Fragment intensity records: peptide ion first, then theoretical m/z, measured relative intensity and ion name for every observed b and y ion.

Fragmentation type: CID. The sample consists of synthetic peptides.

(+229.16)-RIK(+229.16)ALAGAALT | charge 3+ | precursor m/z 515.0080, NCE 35
• 233.150; 1 = y2
• 428.810; 4 = b3²⁺
• 464.329; 2 = b4²⁺
• 503.282; 2 = y6
• 556.389; 1 = b6²⁺
• 584.900; 3 = b7²⁺
• 620.419; 19 = b8²⁺
• 655.937; 100 = b9²⁺
• 712.479; 23 = b10²⁺

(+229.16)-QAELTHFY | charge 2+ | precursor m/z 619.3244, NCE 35
• 329.150; 5 = y2
• 455.253; 53 = b6²⁺
• 466.208; 5 = y3
• 528.787; 100 = b7²⁺
• 558.308; 6 = b3
• 567.256; 2 = y4
• 671.393; 6 = b4
• 680.340; 2 = y5
• 772.440; 20 = b5
• 909.499; 8 = b6

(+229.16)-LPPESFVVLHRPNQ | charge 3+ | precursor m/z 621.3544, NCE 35
• 261.119; 1 = y2
• 326.170; 11 = y5²⁺
• 343.254; 13 = b1
• 358.172; 11 = y3
• 382.712; 11 = y6²⁺
• 432.246; 16 = y7²⁺
• 440.307; 2 = b2
• 481.780; 9 = y8²⁺
• 514.273; 41 = y4
• 555.314; 6 = y9²⁺
• 598.830; 10 = y10²⁺
• 651.332; 100 = y5
• 666.402; 18 = b4
• 674.895; 20 = b10²⁺
• 711.878; 1 = y12²⁺
• 753.434; 90 = b5
• 760.404; 26 = y13²⁺
• 764.416; 55 = y6
• 801.472; 1 = b12²⁺
• 858.493; 11 = b13²⁺
• 863.485; 45 = y7
• 900.503; 35 = b6
• 962.553; 8 = y8
• 999.571; 22 = b7
• 1098.640; 13 = b8
• 1211.724; 9 = b9

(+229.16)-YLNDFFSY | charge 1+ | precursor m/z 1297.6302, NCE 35
• 393.234; 5 = b1
• 506.318; 10 = b2
• 620.361; 11 = b3
• 735.387; 100 = b4
• 882.456; 50 = b5
• 905.404; 1 = y7
• 1029.524; 62 = b6
• 1116.556; 56 = b7

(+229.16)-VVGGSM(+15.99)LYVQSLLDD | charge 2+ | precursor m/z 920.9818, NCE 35
• 329.239; 13 = b1
• 362.156; 8 = y3
• 428.307; 16 = b2
• 475.240; 5 = y4
• 485.328; 3 = b3
• 562.272; 24 = y5
• 629.382; 3 = b5
• 690.330; 47 = y6
• 776.417; 16 = b6
• 789.399; 53 = y7
• 889.501; 63 = b7
• 952.462; 21 = y8
• 1052.565; 100 = b8
• 1065.546; 8 = y9
• 1151.633; 92 = b9
• 1279.692; 45 = b10
• 1366.724; 13 = b11
• 1413.657; 13 = y13
• 1479.808; 13 = b12
• 1512.725; 11 = y14

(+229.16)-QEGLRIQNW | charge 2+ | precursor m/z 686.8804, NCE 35
• 205.097; 1 = y1
• 319.140; 4 = y2
• 358.229; 15 = b1
• 407.243; 14 = b5²⁺
• 447.199; 1 = y3
• 463.785; 2 = b6²⁺
• 487.271; 26 = b2
• 527.814; 15 = b7²⁺
• 544.293; 8 = b3
• 560.283; 1 = y4
• 584.835; 100 = b8²⁺
• 657.377; 13 = b4
• 716.384; 4 = y5
• 813.478; 7 = b5
• 829.468; 4 = y6
• 886.489; 40 = y7
• 926.562; 2 = b6
• 1015.532; 20 = y8
• 1054.621; 7 = b7
• 1168.664; 1 = b8

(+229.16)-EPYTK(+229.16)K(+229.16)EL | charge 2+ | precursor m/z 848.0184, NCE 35
• 359.213; 17 = b1
• 488.334; 1 = y4²⁺
• 538.858; 4 = y5²⁺
• 539.321; 2 = b5²⁺
• 618.402; 6 = y3
• 619.329; 3 = b3
• 620.389; 2 = y6²⁺
• 668.916; 100 = y7²⁺
• 717.950; 11 = b6²⁺
• 720.377; 3 = b4
• 782.471; 30 = b7²⁺
• 975.660; 5 = y4
• 1076.708; 7 = y5
• 1077.635; 4 = b5
• 1239.771; 2 = y6
• 1336.824; 42 = y7

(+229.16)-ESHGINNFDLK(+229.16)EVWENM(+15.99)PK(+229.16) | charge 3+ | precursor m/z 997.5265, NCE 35
• 359.213; 18 = b1
• 376.276; 18 = y1
• 446.245; 9 = b2
• 473.328; 55 = y2
• 583.304; 18 = b3
• 734.407; 18 = y4
• 753.409; 18 = b5
• 857.470; 36 = b11²⁺
• 863.449; 18 = y5
• 867.452; 27 = b6
• 874.495; 100 = y10²⁺
• 921.991; 64 = b12²⁺
• 932.008; 27 = y11²⁺
• 971.525; 100 = b13²⁺
• 981.495; 27 = b7
• 1049.529; 27 = y6
• 1064.565; 45 = b14²⁺
• 1119.585; 18 = y14²⁺
• 1128.564; 36 = b8
• 1148.597; 9 = y7
• 1186.108; 36 = b16²⁺
• 1204.638; 27 = y16²⁺
• 1243.590; 82 = b9
• 1259.625; 55 = b17²⁺
• 1277.640; 9 = y8

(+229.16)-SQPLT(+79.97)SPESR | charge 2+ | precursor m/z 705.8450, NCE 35
• 262.151; 25 = y2
• 317.202; 2 = b1
• 391.194; 1 = y3
• 445.261; 33 = b2
• 483.718; 2 = y8²⁺
• 488.246; 26 = y4
• 547.748; 1 = y9²⁺
• 575.278; 100 = y5
• 655.398; 9 = b4
• 756.292; 2 = y6
• 836.412; 2 = b5
• 869.376; 9 = y7
• 923.444; 3 = b6
• 966.429; 19 = y8
• 1149.539; 11 = b8
• 1236.571; 2 = b9